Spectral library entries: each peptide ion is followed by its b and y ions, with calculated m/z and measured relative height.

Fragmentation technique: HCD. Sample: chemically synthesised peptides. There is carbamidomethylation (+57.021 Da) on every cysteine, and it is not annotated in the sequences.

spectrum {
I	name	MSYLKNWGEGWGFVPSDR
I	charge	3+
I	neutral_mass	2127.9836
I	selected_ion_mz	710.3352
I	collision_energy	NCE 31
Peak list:
175.119 [17] = y1
219.080 [8] = b2
237.619 [12] = y4^2+
287.153 [2] = y5^2+
377.178 [4] = y3
382.143 [10] = b3
474.231 [100] = y4
495.227 [4] = b4
573.299 [31] = y5
676.808 [1] = b11^2+
696.820 [3] = y12^2+
705.319 [8] = b12^2+
720.367 [27] = y6
737.365 [3] = b6
777.389 [92] = y7
817.889 [4] = y14^2+
874.431 [3] = y15^2+
923.444 [4] = b7
955.963 [2] = y16^2+
963.468 [8] = y8
980.466 [3] = b8
999.479 [3] = y17^2+
1020.490 [12] = y9
1109.508 [4] = b9
1149.532 [5] = y10
1166.530 [8] = b10
1206.554 [5] = y11
1392.633 [3] = y12
1409.631 [2] = b12
}

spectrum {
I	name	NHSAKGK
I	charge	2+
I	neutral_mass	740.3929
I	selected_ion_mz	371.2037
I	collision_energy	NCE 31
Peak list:
147.113 [25] = y1
204.134 [55] = y2
252.109 [96] = b2
314.182 [48] = y6^2+
332.229 [24] = y3
339.141 [13] = b3
403.266 [20] = y4
410.178 [6] = b4
490.298 [100] = y5
538.273 [2] = b5
595.295 [4] = b6
627.357 [6] = y6
}

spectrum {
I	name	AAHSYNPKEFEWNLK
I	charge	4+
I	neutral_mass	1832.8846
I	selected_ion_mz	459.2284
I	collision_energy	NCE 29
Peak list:
143.081 [2] = b2
147.113 [32] = y1
260.197 [40] = y2
280.140 [21] = b3
280.663 [6] = y4^2+
322.643 [8] = b6^2+
367.172 [12] = b4
371.169 [2] = b7^2+
374.240 [71] = y3
397.545 [5] = y9^3+
435.217 [6] = b8^2+
499.738 [25] = b9^2+
530.236 [18] = b5
547.287 [8] = y8^2+
560.319 [100] = y4
573.272 [41] = b10^2+
588.290 [6] = y14^3+
595.814 [34] = y9^2+
637.794 [22] = b11^2+
644.279 [53] = b6
689.362 [8] = y5
741.331 [8] = b7
836.430 [5] = y6
869.426 [2] = b8
965.473 [7] = y7
}

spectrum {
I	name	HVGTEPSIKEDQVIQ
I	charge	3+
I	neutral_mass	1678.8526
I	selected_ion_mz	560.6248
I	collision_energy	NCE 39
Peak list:
147.076 [100] = y1
237.135 [51] = b2
260.160 [20] = y2
294.156 [4] = b3
395.204 [6] = b4
524.246 [31] = b5
539.780 [5] = b10^2+
597.293 [8] = b11^2+
602.314 [1] = y5
621.299 [1] = b6
661.323 [3] = b12^2+
708.331 [10] = b7
821.415 [17] = b8
949.510 [3] = b9
1193.580 [1] = b11
}

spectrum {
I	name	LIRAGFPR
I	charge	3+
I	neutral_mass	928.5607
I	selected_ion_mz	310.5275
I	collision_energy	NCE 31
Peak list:
136.589 [2] = y2^2+
175.119 [14] = y1
272.172 [16] = y2
352.204 [18] = y6^2+
383.277 [2] = b3
408.746 [100] = y7^2+
419.240 [2] = y3
476.262 [5] = y4
511.335 [6] = b5
547.299 [19] = y5
}

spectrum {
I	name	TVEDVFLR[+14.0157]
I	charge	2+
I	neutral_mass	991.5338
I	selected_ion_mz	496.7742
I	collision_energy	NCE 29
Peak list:
189.135 [6] = y1
201.123 [27] = b2
302.219 [4] = y2
330.166 [2] = b3
445.193 [2] = b4
449.287 [13] = y3
548.355 [13] = y4
663.382 [22] = y5
792.425 [100] = y6
891.493 [2] = y7
}

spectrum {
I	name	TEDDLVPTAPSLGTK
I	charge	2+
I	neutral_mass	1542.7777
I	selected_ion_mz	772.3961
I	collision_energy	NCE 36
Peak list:
147.113 [3] = y1
231.098 [31] = b2
248.160 [2] = y2
305.182 [11] = y3
346.124 [15] = b3
418.266 [11] = y4
461.151 [36] = b4
505.298 [5] = y5
574.235 [11] = b5
602.351 [74] = y6
673.388 [20] = y7
774.436 [8] = y8
871.488 [100] = y9
970.557 [12] = y10
1313.695 [1] = y13
}

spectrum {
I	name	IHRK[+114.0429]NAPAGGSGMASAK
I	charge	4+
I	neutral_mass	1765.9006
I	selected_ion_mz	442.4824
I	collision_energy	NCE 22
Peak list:
147.113 [6] = y1
188.613 [8] = y4^2+
218.150 [6] = y2
251.150 [3] = b2
254.133 [10] = y5^2+
282.644 [9] = y6^2+
305.182 [25] = y3
311.179 [1] = b7^3+
326.160 [17] = y7^2+
334.858 [3] = b8^3+
353.865 [4] = b9^3+
354.671 [3] = y8^2+
372.872 [6] = b10^3+
376.219 [93] = y4
401.883 [6] = b11^3+
417.738 [9] = b6^2+
420.890 [4] = b12^3+
466.265 [1] = b7^2+
501.783 [21] = b8^2+
507.260 [31] = y5
530.294 [31] = b9^2+
558.805 [74] = b10^2+
564.281 [52] = y6
602.321 [31] = b11^2+
630.831 [100] = b12^2+
651.313 [11] = y7
696.352 [16] = b13^2+
708.334 [3] = y8
765.356 [3] = y9
834.469 [3] = b6
}

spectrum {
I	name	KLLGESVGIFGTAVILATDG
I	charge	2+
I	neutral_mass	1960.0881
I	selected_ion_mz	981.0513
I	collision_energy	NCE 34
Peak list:
191.066 [20] = y2
242.186 [10] = b2
292.114 [32] = y3
355.270 [14] = b3
363.151 [11] = y4
476.235 [21] = y5
522.808 [14] = b10^2+
541.334 [26] = b5
601.843 [36] = b12^2+
628.366 [100] = b6
637.361 [34] = b13^2+
686.895 [12] = b14^2+
727.435 [24] = b7
784.456 [24] = b8
897.540 [72] = b9
1044.609 [20] = b10
1101.630 [11] = b11
1202.678 [14] = b12
1273.715 [36] = b13
}

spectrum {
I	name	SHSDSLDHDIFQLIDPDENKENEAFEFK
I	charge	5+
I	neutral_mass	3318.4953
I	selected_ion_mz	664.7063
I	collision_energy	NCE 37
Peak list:
147.113 [14] = y1
225.098 [45] = b2
294.181 [32] = y2
312.130 [5] = b3
423.224 [6] = y3
427.157 [4] = b4
440.183 [4] = b8^2+
497.697 [100] = b9^2+
532.911 [5] = y13^3+
554.239 [54] = b10^2+
570.292 [9] = y4
627.273 [4] = b6
627.773 [28] = b11^2+
641.329 [10] = y5
691.802 [31] = b12^2+
742.300 [9] = b7
748.344 [4] = b13^2+
750.336 [7] = y12^2+
798.862 [21] = y13^2+
856.376 [6] = y14^2+
879.359 [3] = b8
884.415 [9] = y7
994.386 [11] = b9
1013.457 [9] = y8
1107.470 [8] = b10
1141.552 [3] = y9
1254.539 [7] = b11
1382.597 [1] = b12
1384.638 [2] = y11
}

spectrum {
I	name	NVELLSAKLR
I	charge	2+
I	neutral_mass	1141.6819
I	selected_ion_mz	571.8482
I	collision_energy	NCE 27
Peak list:
175.119 [12] = y1
214.119 [92] = b2
288.203 [8] = y2
343.161 [69] = b3
400.771 [12] = y7^2+
416.298 [8] = y3
465.293 [58] = y8^2+
487.335 [19] = y4
514.827 [27] = y9^2+
569.329 [8] = b5
574.367 [85] = y5
687.451 [69] = y6
800.535 [54] = y7
929.578 [100] = y8
}